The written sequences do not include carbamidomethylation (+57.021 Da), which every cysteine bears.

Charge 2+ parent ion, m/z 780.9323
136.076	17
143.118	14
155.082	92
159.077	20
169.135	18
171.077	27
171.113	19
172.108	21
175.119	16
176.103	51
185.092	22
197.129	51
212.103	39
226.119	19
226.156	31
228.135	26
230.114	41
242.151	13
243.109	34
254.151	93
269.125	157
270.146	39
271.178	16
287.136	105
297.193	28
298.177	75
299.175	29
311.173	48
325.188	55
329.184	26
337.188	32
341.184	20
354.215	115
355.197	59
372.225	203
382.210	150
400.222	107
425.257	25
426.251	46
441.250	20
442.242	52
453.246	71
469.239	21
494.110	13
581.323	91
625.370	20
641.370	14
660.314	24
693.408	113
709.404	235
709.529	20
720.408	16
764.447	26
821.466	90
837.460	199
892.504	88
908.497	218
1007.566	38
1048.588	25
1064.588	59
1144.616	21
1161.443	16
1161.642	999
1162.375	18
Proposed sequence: GATGLPGVAGAPGLP[+15.9949]GPR
Reliability: possible
Also possible: GATGLPGVAGAP[+15.9949]GLPGPR, unlikely
The site of the modification is ambiguous.
Neutral mass: 1559.850 Da
Peak labels, assuming the first: y13 (1161.642) | y7 (709.404) | y10 (908.497) | a5 (372.225) | y9 (837.460) | b4-H2O (269.125) | b5-H2O (382.210) | b5 (400.222) | b4 (287.136) | internal-PGV (254.151) | internal-PG (155.082) | y13++ (581.323) | internal-PGVAGA (453.246) | y12 (1064.588) | internal-GLPG (325.188) | y4 (442.242) | b3 (230.114) | b3-H2O (212.103) | y11 (1007.566) | internal-VAGA (299.175) | internal-P[+15.9949]G (171.077) | internal-GVA (228.135) | y13-NH3 (1144.616) | internal-TG (159.077) | internal-GLP[+15.9949]G (341.184) | internal-GAP (226.119) | internal-GL (171.113) | y1 (175.119) | internal-GL-CO (143.118)

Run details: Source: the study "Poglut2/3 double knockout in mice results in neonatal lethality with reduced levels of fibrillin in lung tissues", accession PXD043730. The sample was prepared from Mus musculus. Proteolysis: trypsin. Instrument used: Q Exactive. Fragmentation used: HCD.